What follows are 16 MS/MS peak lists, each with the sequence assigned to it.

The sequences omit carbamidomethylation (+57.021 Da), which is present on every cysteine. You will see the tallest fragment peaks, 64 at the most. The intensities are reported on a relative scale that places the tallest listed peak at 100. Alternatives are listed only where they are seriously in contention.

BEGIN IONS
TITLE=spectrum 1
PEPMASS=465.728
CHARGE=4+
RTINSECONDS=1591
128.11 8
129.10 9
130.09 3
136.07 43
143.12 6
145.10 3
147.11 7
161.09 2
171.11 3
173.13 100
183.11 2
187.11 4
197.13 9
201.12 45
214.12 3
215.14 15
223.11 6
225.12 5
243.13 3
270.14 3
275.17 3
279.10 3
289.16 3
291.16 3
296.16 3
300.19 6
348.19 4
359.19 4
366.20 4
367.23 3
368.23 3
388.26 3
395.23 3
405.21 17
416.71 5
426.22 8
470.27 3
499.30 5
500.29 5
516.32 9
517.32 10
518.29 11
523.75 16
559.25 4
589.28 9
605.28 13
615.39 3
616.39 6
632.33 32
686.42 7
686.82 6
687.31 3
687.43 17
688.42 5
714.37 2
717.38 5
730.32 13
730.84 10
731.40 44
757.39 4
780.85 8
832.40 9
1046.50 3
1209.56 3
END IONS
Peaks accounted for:
136.07 imm. Y
173.13 a(2)
183.11 b(2)-18
201.12 b(2)
279.10 internal YD
289.16 y(2)
300.19 b(3)
359.19 y(5)^2
416.71 y(6)^2
426.22 y(3)
523.75 y(8)^2
589.28 y(4)
605.28 y(9)^2
686.82 y(10)^2
717.38 y(5)
780.85 y(12)^2
832.40 y(6)
1046.50 y(8)
1209.56 y(9)
Proposed peptide: TVVTSYYDVDKYHNR (confidence 99%)
Theoretical neutral mass: 1858.8850 Da
Bonds covered: 10 of 14
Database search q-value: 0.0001

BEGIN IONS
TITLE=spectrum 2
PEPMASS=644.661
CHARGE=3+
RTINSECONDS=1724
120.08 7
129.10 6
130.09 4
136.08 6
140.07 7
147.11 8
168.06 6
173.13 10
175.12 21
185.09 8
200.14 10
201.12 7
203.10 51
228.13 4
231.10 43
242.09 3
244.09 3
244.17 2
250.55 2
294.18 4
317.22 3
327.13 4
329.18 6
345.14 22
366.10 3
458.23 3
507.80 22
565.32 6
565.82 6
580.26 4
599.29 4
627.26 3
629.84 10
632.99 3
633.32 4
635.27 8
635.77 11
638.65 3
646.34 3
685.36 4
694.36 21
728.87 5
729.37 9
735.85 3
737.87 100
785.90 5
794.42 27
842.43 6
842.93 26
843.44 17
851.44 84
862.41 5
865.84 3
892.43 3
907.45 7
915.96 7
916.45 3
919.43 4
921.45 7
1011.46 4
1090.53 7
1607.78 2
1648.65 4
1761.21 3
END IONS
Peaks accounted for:
173.13 internal LS-28
175.12 y(1)
200.14 internal NL-28
201.12 internal LS
203.10 a(2)
228.13 internal NL
231.10 b(2)
244.09 internal EN
327.13 b(3)-18
345.14 b(3)
507.80 y(8)^2
565.32 y(9)^2
565.82 y(9)^2 isotope
629.84 y(10)^2
685.36 y(5)-17
694.36 y(11)^2
728.87 y(12)-18^2
729.37 y(12)-17^2
737.87 y(12)^2
785.90 y(13)-17^2
794.42 y(13)^2
842.43 y(14)-18^2
842.93 y(14)-17^2
851.44 y(14)^2
907.45 y(15)-17^2
915.96 y(15)^2
Proposed peptide: TENLSEEDALKEEIRR (confidence 99%)
Theoretical neutral mass: 1930.9596 Da
Bonds covered: 9 of 15
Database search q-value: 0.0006

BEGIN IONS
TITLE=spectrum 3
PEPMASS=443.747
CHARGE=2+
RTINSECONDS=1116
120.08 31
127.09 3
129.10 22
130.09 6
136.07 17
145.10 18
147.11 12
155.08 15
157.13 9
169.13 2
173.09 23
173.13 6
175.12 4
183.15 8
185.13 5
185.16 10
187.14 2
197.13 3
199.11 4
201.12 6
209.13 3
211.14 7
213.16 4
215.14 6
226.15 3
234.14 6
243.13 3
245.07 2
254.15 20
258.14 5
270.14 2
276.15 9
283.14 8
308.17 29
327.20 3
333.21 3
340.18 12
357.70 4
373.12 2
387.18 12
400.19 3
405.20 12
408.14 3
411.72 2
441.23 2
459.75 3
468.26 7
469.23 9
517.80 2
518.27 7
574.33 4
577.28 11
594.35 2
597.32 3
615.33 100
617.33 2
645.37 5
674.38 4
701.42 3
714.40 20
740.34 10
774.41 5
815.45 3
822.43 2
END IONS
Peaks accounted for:
129.10 y(1)-18
130.09 y(1)-17
145.10 a(2)
147.11 y(1)
155.08 b(2)-18
169.13 internal VP-28
173.09 b(2)
173.13 internal TV-28
183.15 internal PI-28
197.13 internal VP
201.12 internal TV
211.14 internal PI
215.14 internal IE-28
243.13 internal IE
254.15 b(3)-18
258.14 y(2)-18
276.15 y(2)
308.17 y(5)^2
340.18 internal PIE
357.70 y(6)^2
387.18 y(3)-18
405.20 y(3)
469.23 internal PIEE
518.27 y(4)
597.32 y(5)-18
615.33 y(5)
714.40 y(6)
815.45 y(7)
Proposed peptide: ATVPIEEK (confidence 99%)
Theoretical neutral mass: 885.4807 Da
Bonds covered: 7 of 7
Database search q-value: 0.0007

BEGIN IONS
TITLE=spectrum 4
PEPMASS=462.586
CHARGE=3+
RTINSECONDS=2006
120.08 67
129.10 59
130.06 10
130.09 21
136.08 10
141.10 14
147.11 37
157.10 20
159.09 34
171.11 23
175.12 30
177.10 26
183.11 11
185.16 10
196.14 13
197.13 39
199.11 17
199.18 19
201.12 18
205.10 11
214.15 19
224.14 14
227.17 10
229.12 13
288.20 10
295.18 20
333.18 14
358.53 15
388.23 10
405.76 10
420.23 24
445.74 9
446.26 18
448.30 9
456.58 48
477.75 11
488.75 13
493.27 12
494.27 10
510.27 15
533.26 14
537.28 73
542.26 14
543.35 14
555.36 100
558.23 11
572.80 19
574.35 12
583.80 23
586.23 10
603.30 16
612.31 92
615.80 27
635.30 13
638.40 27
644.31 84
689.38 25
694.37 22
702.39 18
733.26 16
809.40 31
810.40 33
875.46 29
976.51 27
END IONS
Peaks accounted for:
129.10 y(1)-18
130.09 y(1)-17
147.11 y(1)
159.09 imm. W
214.15 a(2)
224.14 b(2)-18
295.18 b(3)-18
333.18 y(3)
358.53 y(9)^3
446.26 y(4)
456.58 precursor-18^3
488.75 y(8)^2
493.27 b(5)-18
494.27 b(5)-17
537.28 y(9)^2
572.80 y(10)^2
574.35 y(5)
689.38 y(6)
875.46 y(7)
976.51 y(8)
Proposed peptide: QLAPTWDKLGEK (confidence 99%)
Theoretical neutral mass: 1384.7351 Da
Bonds covered: 9 of 11
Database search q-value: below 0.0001

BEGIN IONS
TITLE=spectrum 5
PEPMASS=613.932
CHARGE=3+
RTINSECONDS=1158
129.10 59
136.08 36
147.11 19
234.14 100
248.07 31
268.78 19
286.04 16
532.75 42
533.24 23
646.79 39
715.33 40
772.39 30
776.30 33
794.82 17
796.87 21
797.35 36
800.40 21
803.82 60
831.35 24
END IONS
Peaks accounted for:
129.10 y(1)-18
136.08 imm. Y
147.11 y(1)
234.14 y(2)
248.07 b(2)
532.75 y(9)^2
646.79 y(11)^2
715.33 y(12)^2
776.30 b(6)
794.82 b(13)-18^2
796.87 y(13)^2
803.82 b(13)^2
Proposed peptide: SCYHLDERDDSLDSK (confidence 90%)
Theoretical neutral mass: 1838.7741 Da
Bonds covered: 6 of 14
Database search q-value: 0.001

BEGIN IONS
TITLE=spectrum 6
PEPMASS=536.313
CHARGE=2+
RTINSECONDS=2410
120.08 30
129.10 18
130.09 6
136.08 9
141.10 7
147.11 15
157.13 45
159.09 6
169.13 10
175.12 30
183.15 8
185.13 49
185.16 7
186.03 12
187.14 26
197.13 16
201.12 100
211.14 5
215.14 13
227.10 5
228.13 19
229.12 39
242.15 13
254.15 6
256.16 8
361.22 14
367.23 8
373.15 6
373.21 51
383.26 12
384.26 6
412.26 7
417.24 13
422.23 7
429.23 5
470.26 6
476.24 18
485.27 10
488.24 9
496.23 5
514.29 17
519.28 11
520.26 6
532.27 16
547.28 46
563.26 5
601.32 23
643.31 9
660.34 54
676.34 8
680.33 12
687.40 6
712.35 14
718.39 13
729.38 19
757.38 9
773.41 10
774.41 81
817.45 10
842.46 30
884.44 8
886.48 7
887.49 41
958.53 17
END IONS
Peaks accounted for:
157.13 a(2)
175.12 y(1)
185.13 b(2)
361.22 y(3)
412.26 b(4)
476.24 y(4)
547.28 y(5)
757.38 y(7)-17
774.41 y(7)
887.49 y(8)
958.53 y(9)
Proposed peptide: LAINLADSVR (confidence 99%)
Theoretical neutral mass: 1070.6084 Da
Bonds covered: 8 of 9
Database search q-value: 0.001

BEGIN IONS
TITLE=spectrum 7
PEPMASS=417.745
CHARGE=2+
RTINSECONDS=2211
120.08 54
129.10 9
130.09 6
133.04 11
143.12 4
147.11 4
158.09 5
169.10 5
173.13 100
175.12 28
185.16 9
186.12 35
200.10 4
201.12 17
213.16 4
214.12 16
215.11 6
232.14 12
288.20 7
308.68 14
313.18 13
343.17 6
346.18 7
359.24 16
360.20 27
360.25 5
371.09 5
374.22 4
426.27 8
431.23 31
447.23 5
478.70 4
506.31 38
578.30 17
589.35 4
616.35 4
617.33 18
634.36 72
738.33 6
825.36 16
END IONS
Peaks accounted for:
120.08 imm. F
158.09 y(1)-17
173.13 a(2)
175.12 y(1)
201.12 b(2)
288.20 y(2)
359.24 y(3)
374.22 y(6)^2
506.31 y(4)
617.33 y(5)-17
634.36 y(5)
Proposed peptide: SLQFAIR (confidence 99%)
Theoretical neutral mass: 833.4759 Da
Bonds covered: 6 of 6
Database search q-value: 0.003

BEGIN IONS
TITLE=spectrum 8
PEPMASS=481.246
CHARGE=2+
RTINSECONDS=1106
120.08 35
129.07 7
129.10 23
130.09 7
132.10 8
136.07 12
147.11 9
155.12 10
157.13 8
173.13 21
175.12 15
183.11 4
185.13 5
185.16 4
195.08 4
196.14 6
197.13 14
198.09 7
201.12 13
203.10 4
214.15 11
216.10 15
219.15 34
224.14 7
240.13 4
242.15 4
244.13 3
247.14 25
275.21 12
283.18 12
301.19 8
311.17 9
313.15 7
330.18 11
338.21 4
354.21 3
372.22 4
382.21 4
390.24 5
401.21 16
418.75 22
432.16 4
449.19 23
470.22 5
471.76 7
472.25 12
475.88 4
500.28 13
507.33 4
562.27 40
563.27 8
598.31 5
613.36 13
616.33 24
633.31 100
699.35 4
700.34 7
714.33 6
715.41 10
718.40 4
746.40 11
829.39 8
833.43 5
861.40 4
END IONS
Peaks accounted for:
129.07 b(2)
175.12 y(1)
198.09 b(3)-18
216.10 b(3)
311.17 b(4)-18
382.21 b(5)-18
432.16 y(3)-17
449.19 y(3)
562.27 y(4)
633.31 y(5)
746.40 y(6)
833.43 y(7)
Proposed peptide: AGSIAINCR (confidence 99%)
Theoretical neutral mass: 960.4811 Da
Bonds covered: 6 of 8
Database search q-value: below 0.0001

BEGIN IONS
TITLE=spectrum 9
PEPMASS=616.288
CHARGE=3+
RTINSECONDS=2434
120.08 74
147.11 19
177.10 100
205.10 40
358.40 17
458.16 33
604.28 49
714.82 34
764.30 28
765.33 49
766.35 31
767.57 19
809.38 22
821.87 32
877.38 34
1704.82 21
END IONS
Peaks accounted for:
120.08 imm. F
147.11 y(1)
177.10 a(2)
205.10 b(2)
604.28 y(5)
714.82 y(12)^2
764.30 y(6)
765.33 y(13)^2
821.87 y(14)^2
877.38 y(7)
Proposed peptide: GFITDGHEILCPECAK (confidence 90%)
Theoretical neutral mass: 1845.8390 Da
Bonds covered: 7 of 15
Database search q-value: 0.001

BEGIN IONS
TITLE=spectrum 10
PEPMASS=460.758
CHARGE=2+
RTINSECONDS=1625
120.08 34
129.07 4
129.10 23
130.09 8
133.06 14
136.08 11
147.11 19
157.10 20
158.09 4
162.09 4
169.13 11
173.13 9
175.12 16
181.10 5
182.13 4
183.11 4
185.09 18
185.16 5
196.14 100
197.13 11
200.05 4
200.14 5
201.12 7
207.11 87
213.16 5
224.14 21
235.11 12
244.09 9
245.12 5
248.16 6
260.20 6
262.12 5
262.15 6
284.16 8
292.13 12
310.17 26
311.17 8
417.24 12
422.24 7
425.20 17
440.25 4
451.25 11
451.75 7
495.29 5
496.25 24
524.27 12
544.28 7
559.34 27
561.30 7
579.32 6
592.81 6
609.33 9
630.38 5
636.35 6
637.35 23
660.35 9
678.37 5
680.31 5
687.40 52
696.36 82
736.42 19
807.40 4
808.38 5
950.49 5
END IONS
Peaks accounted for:
129.10 y(1)-18
130.09 y(1)-17
136.08 imm. Y
147.11 y(1)
157.10 a(2)
185.09 b(2)
284.16 b(3)
310.17 y(2)
417.24 y(7)^2
425.20 y(3)
451.75 precursor-18^2
524.27 y(4)
637.35 y(5)
736.42 y(6)
Proposed peptide: SPVIVDYK (confidence 99%)
Theoretical neutral mass: 919.5015 Da
Bonds covered: 7 of 7
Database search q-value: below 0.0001

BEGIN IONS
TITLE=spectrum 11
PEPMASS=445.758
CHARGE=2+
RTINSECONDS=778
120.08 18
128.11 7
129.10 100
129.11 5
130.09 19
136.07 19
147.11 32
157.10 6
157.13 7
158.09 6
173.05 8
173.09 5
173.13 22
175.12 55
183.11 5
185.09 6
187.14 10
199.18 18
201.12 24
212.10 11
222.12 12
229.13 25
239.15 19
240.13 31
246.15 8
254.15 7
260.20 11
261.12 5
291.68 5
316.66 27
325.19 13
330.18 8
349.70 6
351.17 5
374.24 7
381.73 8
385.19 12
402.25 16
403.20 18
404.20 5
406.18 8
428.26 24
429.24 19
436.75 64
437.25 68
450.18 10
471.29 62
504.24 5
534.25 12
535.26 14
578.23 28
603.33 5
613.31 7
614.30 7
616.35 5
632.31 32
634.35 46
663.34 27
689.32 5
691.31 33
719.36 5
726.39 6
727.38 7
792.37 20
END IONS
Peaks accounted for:
129.10 y(1)-18
130.09 y(1)-17
136.07 imm. Y
147.11 y(1)
239.15 b(2)-18
240.13 b(2)-17
260.20 y(2)
325.19 internal PNL
374.24 y(3)
381.73 y(6)^2
403.20 b(3)-17
436.75 precursor-18^2
437.25 precursor-17^2
471.29 y(4)
613.31 b(5)-18
634.35 y(5)
726.39 b(6)-18
Proposed peptide: QKYPNLK (confidence 99%)
Theoretical neutral mass: 889.5022 Da
Bonds covered: 6 of 6
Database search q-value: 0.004

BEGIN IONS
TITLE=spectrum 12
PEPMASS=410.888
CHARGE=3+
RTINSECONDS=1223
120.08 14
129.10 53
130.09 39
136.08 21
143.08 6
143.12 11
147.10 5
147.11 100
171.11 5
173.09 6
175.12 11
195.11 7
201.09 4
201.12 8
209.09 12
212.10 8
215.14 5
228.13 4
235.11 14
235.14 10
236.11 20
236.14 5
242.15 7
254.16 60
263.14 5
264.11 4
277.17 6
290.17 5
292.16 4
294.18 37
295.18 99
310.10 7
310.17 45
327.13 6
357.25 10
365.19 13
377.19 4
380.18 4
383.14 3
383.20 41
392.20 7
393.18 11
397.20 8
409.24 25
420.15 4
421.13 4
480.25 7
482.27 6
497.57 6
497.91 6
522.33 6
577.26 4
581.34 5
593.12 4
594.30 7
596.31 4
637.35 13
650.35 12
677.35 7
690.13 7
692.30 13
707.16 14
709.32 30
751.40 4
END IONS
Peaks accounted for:
129.10 y(1)-18
130.09 y(1)-17
136.08 imm. Y
147.11 y(1)
212.10 internal PN
235.14 internal VY-28
254.16 b(2)
263.14 internal VY
292.16 y(2)-18
310.17 y(2)
327.13 internal PND
365.19 b(3)-18
383.20 b(3)
409.24 y(3)
480.25 b(4)
522.33 y(4)
594.30 b(5)
637.35 y(5)
692.30 b(6)-17
709.32 b(6)
751.40 y(6)
Proposed peptide: RPEPNDLVYK (confidence 99%)
Theoretical neutral mass: 1229.6404 Da
Bonds covered: 8 of 9
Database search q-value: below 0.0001

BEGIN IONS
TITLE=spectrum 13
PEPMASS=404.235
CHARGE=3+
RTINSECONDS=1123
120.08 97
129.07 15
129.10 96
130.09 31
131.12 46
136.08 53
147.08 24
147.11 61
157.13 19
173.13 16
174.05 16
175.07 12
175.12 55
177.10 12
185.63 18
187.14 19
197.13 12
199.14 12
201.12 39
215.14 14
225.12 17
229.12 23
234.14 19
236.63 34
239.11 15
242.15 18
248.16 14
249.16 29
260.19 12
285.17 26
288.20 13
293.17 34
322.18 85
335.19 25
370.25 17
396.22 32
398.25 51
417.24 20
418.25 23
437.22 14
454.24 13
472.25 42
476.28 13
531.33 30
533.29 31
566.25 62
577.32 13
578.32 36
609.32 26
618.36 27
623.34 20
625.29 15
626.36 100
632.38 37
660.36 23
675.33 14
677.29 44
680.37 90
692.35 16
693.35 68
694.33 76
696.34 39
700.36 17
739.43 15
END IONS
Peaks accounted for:
129.10 y(1)-18
130.09 y(1)-17
147.11 y(1)
234.14 y(2)
236.63 y(4)^2
285.17 b(2)
293.17 y(5)^2
335.19 y(3)
370.25 a(3)
398.25 b(3)
454.24 y(4)-18
472.25 y(4)
609.32 b(5)-17
626.36 b(5)
700.36 y(6)
739.43 b(6)
Proposed peptide: RQILDIHTSK (confidence 99%)
Theoretical neutral mass: 1209.6830 Da
Bonds covered: 8 of 9
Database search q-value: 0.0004

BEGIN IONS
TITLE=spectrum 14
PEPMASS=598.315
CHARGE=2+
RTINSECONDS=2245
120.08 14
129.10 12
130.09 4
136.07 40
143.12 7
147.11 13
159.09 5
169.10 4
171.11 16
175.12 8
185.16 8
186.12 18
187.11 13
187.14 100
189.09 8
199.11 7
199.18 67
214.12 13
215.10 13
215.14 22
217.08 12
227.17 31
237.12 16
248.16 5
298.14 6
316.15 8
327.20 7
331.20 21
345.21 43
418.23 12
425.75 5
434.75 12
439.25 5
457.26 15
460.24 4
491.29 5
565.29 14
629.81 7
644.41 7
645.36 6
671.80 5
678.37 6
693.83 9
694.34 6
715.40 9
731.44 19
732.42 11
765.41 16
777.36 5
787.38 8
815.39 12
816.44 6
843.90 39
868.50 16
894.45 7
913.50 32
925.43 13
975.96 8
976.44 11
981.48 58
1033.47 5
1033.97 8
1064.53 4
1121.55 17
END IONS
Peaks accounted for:
120.08 imm. F
129.10 y(1)-18
130.09 y(1)-17
147.11 y(1)
187.14 a(2)
215.14 b(2)
331.20 y(3)
418.23 y(4)
565.29 y(5)
678.37 y(6)
765.41 y(7)
894.45 y(8)
981.48 y(9)
Proposed peptide: TLSESIFSPSK (confidence 99%)
Theoretical neutral mass: 1194.6132 Da
Bonds covered: 8 of 10
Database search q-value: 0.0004

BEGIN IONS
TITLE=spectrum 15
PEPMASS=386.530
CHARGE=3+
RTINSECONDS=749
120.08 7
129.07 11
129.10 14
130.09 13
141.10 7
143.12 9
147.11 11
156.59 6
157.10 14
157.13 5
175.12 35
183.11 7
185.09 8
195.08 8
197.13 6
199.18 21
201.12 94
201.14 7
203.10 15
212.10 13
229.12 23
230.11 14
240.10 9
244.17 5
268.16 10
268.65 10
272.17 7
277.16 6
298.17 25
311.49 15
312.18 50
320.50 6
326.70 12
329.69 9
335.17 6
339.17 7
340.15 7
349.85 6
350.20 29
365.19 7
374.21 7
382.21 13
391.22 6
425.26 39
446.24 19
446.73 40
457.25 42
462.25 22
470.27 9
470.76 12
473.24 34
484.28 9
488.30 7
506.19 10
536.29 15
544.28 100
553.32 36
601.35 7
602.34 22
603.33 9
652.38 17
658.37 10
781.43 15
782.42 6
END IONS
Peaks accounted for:
156.59 y(2)^2
175.12 y(1)
185.09 b(2)-64
268.65 y(4)-17^2
277.16 y(4)^2
312.18 y(2)
326.70 y(5)^2
365.19 precursor-64^3
382.21 y(6)-18^2
391.22 y(6)^2
425.26 y(3)
446.24 y(7)-18^2
446.73 y(7)-17^2
506.19 b(4)
536.29 y(4)-17
553.32 y(4)
652.38 y(5)
781.43 y(6)
Proposed peptide: M[Oxidation]TQEVQIHR (confidence 99%)
Theoretical neutral mass: 1156.5659 Da
Bonds covered: 6 of 8
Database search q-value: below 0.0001

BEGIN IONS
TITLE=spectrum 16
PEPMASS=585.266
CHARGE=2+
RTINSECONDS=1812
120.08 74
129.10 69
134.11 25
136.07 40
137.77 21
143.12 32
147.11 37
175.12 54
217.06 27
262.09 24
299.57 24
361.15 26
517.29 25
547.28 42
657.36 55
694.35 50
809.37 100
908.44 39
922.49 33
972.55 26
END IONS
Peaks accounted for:
120.08 imm. F
175.12 y(1)
262.09 b(2)
361.15 b(3)
547.28 y(5)
694.35 y(6)
809.37 y(7)
908.44 y(8)
Proposed peptide: M[Oxidation]NVDFSGIDR (confidence 99%)
Theoretical neutral mass: 1168.5183 Da
Bonds covered: 5 of 9
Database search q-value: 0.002

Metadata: The sample was sourced from Caenorhabditis elegans. Sample conditions: material: embryos; treatment: heat stress (26 °C); extract: GFP-Trap immunoprecipitation. The protease here was trypsin. For these measurements the instrument was Orbitrap Exploris 480 and fragmentation was done by HCD.